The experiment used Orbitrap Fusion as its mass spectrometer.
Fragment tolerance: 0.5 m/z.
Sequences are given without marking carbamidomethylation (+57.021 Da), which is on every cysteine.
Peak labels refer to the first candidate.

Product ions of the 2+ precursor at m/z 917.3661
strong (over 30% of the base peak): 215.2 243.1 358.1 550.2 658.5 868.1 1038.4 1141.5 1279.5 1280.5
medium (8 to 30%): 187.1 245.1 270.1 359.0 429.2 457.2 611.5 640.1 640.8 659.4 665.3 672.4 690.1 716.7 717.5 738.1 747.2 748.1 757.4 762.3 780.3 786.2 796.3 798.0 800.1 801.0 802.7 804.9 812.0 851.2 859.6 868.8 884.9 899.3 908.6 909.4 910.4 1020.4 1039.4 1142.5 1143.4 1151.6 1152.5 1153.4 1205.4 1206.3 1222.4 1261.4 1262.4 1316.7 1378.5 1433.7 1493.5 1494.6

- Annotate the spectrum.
  215.2  a2
243.1  b2
270.1  y2
358.1  b3
359.0  b3 13C
429.2  a4
457.2  b4
550.2  y5
665.3  y6
747.2  y14-H3PO4^2
762.3  y7-H2O
780.3  y7
796.3  b7
812.0  y15-H3PO4^2
868.1  precursor-H3PO4^2
908.6  precursor-H2O^2
909.4  y8
910.4  y8 13C
1020.4  y9-H2O
1038.4  y9
1039.4  y9 13C
1153.4  y10
1222.4  y11-H3PO4
1279.5  y12-H3PO4
1280.5  y12-H3PO4 13C
1378.5  y13-H3PO4
1493.5  y14-H3PO4
1494.6  y14-H3PO4 13C

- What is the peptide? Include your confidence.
  IEDVGS(ph)DEEDDSGK(+8)DK(+8)
Estimated probability: 99%

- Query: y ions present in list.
  y2, y5, y6, y7, y8, y9 and y10.

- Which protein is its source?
  Heat shock protein HSP 90-beta (HSP90AB1, P08238), residues 250 to 265; it is shared, with other genes numbering 1.

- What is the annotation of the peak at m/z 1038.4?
  m/z 1038.4 is y9: the last 9 residues (EEDDSGKDK), charge 1+.